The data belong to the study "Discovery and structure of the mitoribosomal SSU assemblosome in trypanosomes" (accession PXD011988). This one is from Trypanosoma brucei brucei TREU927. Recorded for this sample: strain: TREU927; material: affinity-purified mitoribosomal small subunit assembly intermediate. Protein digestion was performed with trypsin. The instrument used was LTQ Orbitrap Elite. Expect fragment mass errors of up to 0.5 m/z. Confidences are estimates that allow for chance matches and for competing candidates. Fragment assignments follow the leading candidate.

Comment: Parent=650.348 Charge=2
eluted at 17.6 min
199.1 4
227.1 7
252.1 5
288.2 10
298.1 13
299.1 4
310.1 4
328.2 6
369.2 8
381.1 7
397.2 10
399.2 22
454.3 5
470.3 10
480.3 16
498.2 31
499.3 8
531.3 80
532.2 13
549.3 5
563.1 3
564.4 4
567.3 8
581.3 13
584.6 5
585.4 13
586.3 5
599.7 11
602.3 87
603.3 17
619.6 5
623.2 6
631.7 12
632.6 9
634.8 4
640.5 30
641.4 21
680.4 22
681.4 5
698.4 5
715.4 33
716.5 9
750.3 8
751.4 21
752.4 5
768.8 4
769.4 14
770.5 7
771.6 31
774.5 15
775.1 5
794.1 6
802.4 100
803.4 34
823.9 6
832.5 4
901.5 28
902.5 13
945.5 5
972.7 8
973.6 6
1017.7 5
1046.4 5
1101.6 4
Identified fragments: 531.3: y5; 602.3: y6; 715.4: y7; 802.4: y8; 901.5: y9; 972.7: y10; 1101.6: y11; 599.7: y12 2+; 199.1: b2; 328.2: b3; 399.2: b4; 498.2: b5; 585.4: b6; 769.4: b8; 310.1: b3-H2O; 381.1: b4-H2O; 480.3: b5-H2O; 567.3: b6-H2O; 680.4: b7-H2O; 751.4: b8-H2O; 470.3: a5; 499.3: b5 M+1; 532.2: y5 M+1; 586.3: b6 M+1; 603.3: y6 M+1; 681.4: b7-H2O M+1; 716.5: y7 M+1; 770.5: b8 M+1; 803.4: y8 M+1; 902.5: y9 M+1; 973.6: y10 M+1
Assignment: TPEAVSIAPGTTR
Probability: 0.99
Chemical formula: C55H94N16O20
Share of listed intensity explained: 69%
Cleavages seen: 8 of 12
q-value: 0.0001
From protein: GTP-binding protein, putative (Tb09.211.0810, Q38E75)
Position in protein: 201-213
Neutral mass: 1298.681 Da
Order not fixed by the main ion series: P9-R13